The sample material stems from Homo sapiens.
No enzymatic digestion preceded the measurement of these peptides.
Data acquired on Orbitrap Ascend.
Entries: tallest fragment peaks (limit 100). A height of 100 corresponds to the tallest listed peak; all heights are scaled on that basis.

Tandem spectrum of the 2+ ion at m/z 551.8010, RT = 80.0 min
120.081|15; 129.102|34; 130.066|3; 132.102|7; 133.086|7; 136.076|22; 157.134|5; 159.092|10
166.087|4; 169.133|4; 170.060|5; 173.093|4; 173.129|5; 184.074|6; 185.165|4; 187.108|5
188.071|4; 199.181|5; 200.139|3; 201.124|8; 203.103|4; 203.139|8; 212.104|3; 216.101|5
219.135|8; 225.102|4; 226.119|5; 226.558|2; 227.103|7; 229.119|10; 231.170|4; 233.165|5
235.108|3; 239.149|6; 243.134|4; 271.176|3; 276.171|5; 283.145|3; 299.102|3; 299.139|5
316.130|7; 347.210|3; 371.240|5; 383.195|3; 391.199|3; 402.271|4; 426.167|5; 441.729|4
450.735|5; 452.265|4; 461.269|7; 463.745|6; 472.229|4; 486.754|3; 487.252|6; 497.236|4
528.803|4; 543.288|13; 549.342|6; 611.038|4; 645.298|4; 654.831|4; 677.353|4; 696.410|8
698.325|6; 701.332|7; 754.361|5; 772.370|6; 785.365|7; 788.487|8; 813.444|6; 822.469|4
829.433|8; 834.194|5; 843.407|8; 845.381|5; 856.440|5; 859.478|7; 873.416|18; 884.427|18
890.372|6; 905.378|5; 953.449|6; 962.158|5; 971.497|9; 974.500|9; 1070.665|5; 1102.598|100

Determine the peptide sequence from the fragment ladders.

The precursor is at m/z 551.8010, its charge is 2+, and its neutral mass is 1101.587 Da.

From a start of water plus a proton (19.018), the y ions read from the C-terminal end:
y1 132.102: +113.084 = L/I
y2 203.139: +71.037 = A
y4 402.271: +199.132 = a mass that would fit A + K
y5 549.342: +147.071 = F
y6 696.410: +147.068 = F
y7 859.478: +163.068 = Y
y8 974.500: +115.022 = D
How far from the last y ion to MH+? 128.09 = K

b series (read from the N-terminus; start 1.007, a proton):
b? 701.332: +700.325 = residues left unassigned
b? 829.433: +128.101 = K
b? 971.497: +142.064 = maybe A + A
The whole peptide (MH+ - H2O) lies 113.09 above the last b ion, matching L/I

Between the cleavages of b 829.433 and y 203.139, by the precursor mass: 71.03 = A

The peptide matched here is KDYFFKAAL; its mass is calculated as 1101.586 Da. Note that the steps do not separate L from I.

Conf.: confident
Assignments:
y1 +L 132.102
y2 +A 203.139
y4 +KA 402.271
y5 +F 549.342
y6 +F 696.410
y7 +Y 859.478
y8 +D 974.500
b5 701.332
b6 +K 829.433
b7^2+ +A 450.735
b8 +A 971.497
b2-18 226.119
b2-17 227.103
b7-18^2+ 441.729
parent-17^2+ 543.288
parent 1102.598
internal-KAA 271.176
internal-FKA 347.210
internal-DYF 426.167
imm F 120.081
imm Y 136.076